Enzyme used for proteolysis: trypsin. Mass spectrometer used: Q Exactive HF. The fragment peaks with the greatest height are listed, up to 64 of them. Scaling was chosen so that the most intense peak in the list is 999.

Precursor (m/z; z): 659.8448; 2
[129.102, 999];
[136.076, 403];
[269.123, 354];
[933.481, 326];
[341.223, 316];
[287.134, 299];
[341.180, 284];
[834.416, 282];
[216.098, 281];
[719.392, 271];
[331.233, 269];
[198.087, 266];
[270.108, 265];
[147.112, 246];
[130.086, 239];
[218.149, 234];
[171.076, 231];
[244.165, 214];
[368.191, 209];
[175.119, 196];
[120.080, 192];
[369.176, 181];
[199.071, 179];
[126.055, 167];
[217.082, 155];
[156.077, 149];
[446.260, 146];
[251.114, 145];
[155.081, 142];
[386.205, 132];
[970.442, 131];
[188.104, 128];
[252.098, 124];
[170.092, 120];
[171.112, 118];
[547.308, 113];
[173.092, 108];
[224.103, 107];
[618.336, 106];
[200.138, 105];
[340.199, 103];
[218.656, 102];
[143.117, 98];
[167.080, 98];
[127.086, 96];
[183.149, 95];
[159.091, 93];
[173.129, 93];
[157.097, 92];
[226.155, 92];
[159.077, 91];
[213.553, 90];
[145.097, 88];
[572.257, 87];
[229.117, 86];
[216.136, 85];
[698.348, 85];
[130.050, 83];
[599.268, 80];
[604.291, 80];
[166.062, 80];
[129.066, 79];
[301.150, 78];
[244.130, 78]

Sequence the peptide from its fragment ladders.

The neutral mass of the precursor (m/z 659.8448, 2+) is 1317.675 Da.

y series, reading in from the C-terminus, initial value water plus a proton (19.018):
y1 147.112: +128.094 = K
y2 218.149: +71.037 = A
y3 331.233: +113.084 = L/I
y4 446.260: +115.027 = D
y5 547.308: +101.048 = T
y7 719.392: +172.084 = a gap that could be A + T
y8 834.416: +115.024 = D
y9 933.481: +99.065 = V
From the final y ion to the whole peptide (MH+): 385.20 = an unresolved gap

b series, reading in from the N-terminus, initial value a proton (1.007):
b2 216.098: +215.091 = a gap that could be N + T, or Q + S
b3 287.134: +71.036 = A
b4 386.205: +99.071 = V

Combined: <gap 215.091>AVVD<gap 172.084>TDLAK. These steps give only the mass of each gap. Each L may be isoleucine.

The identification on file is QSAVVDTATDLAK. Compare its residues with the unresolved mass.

Gap 215.091 -> QS (215.091)
Gap 172.084 -> TA (172.085)
The whole peptide comes to 1317.678 Da, against 1317.675 measured.

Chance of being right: 99%
Fragment matches:
129.102: y1-H2O
269.123: b3-H2O
933.481: y9
287.134: b3
834.416: y8
216.098: b2
719.392: y7
331.233: y3
198.087: b2-H2O
270.108: b3-NH3
147.112: y1
130.086: y1-NH3
218.149: y2
368.191: b4-H2O
369.176: b4-NH3
199.071: b2-NH3
217.082: internal DT
446.260: y4
155.081: internal TA-H2O
386.205: b4
970.442: b10-H2O
188.104: a2
171.112: internal AV
547.308: y5
173.092: internal TA
200.138: y2-H2O
143.117: internal AV-CO
159.077: internal SA
145.097: internal TA-CO
229.117: internal DL